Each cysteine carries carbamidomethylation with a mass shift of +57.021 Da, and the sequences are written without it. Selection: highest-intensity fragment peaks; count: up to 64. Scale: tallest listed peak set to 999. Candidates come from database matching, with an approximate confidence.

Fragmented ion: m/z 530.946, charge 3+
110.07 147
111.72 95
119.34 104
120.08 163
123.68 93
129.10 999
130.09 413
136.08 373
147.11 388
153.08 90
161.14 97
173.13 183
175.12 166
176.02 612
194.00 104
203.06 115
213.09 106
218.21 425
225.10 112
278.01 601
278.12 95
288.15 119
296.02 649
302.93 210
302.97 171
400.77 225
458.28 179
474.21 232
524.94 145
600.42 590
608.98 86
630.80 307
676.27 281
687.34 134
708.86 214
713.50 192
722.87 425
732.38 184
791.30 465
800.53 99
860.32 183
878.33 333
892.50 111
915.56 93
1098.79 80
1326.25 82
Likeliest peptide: RMGESDDSILRLAK
Conf.: near certain
Mods: none | Monoisotopic mass: 1589.8195 Da | Matched intensity: 53% | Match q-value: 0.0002 | Observed mass: 1589.816 Da | Order not fixed by the main ion series: R1-E4, S5-D6, L10-R11
Assigned peaks: 129.10 (y1-H2O); 130.09 (y1-NH3); 147.11 (y1); 203.06 (int(SD)); 400.77 (y7^2); 458.28 (y8^2); 474.21 (b4); 524.94 (prec-H2O^3); 600.42 (y5); 630.80 (b11^2); 676.27 (b6); 687.34 (b12^2); 708.86 (y13-H2O^2); 713.50 (y6); 722.87 (b13^2); 791.30 (b7); 800.53 (y7); 860.32 (b8-H2O); 878.33 (b8); 915.56 (y8)

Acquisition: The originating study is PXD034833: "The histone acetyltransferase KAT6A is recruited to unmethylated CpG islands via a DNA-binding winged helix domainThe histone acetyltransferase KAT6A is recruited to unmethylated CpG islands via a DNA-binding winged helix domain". The sample analysed here came from Homo sapiens. Conditions of this sample: strain: HEK293; material: cells; extract: FLAG immunoprecipitation. Digestion was done with trypsin. Note that the data were acquired on Q Exactive HF with HCD fragmentation.